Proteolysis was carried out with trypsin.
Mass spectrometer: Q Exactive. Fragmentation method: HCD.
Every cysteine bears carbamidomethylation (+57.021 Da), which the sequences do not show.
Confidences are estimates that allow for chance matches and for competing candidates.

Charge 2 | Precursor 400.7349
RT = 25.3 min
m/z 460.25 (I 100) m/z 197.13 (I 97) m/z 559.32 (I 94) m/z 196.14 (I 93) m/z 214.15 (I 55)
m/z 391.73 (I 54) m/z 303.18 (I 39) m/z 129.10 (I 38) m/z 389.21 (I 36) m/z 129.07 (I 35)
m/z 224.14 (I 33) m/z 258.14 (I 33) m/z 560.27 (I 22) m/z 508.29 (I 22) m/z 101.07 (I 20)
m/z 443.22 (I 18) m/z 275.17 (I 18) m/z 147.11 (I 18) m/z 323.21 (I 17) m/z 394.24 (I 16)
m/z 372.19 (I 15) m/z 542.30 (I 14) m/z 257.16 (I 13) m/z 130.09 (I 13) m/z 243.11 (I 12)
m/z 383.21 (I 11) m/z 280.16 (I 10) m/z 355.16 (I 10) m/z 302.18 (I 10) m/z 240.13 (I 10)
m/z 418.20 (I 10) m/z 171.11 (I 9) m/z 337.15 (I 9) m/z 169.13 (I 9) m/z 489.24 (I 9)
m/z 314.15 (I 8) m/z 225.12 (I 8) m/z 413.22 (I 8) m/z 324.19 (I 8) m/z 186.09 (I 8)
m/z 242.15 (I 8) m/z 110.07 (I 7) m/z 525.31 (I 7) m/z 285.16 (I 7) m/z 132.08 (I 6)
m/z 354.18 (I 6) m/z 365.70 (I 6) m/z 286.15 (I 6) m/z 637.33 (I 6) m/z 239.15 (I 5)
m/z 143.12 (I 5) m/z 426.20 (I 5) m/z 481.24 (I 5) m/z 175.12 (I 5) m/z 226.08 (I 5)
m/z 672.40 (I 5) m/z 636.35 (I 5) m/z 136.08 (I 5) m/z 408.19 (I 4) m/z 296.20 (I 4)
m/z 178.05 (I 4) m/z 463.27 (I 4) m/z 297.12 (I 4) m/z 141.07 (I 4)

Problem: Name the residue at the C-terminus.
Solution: Lysine, i.e. K.

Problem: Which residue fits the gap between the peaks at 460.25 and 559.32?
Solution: A gap of 99.07 fits valine (V), residue mass 99.07.

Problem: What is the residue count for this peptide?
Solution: It contains 7 residues.

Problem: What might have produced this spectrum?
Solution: QIVANQK
Conf.: 99%

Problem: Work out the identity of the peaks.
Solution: 147.11 is y1 +K, 275.17 is y2 +Q, 389.21 is y3 +N, 460.25 is y4 +A, 559.32 is y5 +V, 280.16 is y5 2+, 672.40 is y6 +I, 242.15 is b2 +QI, 129.10 is y1-H2O, 130.09 is y1-NH3, 257.16 is y2-H2O, 258.14 is y2-NH3, 372.19 is y3-NH3, 443.22 is y4-NH3, 542.30 is y5-NH3, 224.14 is b2-H2O, 225.12 is b2-NH3, 323.21 is b3-H2O, 324.19 is b3-NH3, 394.24 is b4-H2O, 508.29 is b5-H2O, 636.35 is b6-H2O, 637.33 is b6-NH3, 101.07 is a1, 214.15 is a2, 391.73 is precursor-H2O 2+, 143.12 is internal VA-CO, 171.11 is internal VA, 186.09 is internal AN, 243.11 is internal NQ, 285.16 is internal VAN, 314.15 is internal ANQ, 413.22 is internal VANQ

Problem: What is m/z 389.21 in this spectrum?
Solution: m/z 389.21 = y3; the last 3 residues (NQK), charge 1+.

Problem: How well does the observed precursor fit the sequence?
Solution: The computed m/z is 400.7349; the error is therefore +0.1 ppm.

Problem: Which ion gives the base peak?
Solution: m/z 460.25 is y4: the last 4 residues (ANQK), charge 1+.